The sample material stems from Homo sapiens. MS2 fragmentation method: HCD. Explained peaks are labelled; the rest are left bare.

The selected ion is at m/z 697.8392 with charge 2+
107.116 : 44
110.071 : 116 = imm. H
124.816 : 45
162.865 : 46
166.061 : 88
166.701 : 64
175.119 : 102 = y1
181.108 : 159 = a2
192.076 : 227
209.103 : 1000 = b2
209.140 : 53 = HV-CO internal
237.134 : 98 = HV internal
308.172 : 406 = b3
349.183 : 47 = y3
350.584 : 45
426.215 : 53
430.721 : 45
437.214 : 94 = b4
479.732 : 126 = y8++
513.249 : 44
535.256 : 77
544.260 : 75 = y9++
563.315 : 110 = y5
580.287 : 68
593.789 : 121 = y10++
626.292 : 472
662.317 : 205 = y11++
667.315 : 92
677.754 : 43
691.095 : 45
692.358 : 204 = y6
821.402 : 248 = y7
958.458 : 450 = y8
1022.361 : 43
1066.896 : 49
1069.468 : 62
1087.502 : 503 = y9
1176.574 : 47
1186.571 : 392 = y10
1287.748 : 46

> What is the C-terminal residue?
Arginine, R.

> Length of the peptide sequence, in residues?
The peptide is 12 residues long.

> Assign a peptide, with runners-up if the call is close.
AHVEHEETLSSR
Certainty: 0.99